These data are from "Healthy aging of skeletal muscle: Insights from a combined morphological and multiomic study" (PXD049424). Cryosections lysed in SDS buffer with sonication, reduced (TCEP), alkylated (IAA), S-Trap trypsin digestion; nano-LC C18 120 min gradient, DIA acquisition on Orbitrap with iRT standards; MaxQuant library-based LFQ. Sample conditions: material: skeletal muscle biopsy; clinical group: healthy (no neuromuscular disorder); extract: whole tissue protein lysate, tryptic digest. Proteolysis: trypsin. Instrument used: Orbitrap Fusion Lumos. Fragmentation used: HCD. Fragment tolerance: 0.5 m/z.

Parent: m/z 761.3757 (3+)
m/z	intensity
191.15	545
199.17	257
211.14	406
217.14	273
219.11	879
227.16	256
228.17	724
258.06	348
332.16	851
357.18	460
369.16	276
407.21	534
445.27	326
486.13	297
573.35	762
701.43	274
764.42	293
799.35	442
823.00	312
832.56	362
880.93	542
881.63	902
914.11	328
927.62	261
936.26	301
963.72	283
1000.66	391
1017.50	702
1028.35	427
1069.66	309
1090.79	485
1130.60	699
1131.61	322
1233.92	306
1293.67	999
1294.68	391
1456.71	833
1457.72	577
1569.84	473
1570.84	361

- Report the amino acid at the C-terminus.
  Lysine [K].

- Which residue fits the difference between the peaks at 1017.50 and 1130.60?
  The separation is 113.10, consistent with leucine or isoleucine (L/I) at residue mass 113.08.

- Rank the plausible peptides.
  VQEVSAVLYYLDQTEHPYK (high, 90%)

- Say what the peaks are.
  b2-NH3 211.14; b2 228.17; b3 357.18; y3 407.21; b9-H2O^2 or y11^3 486.13; y15^2 914.11; y16^2 963.72; y8 1017.50; y17^2 1028.35; y9 1130.60; y9 isotope 1131.61; y10 1293.67; y10 isotope 1294.68; y11 1456.71; y11 isotope 1457.72; y12 1569.84; y12 isotope 1570.84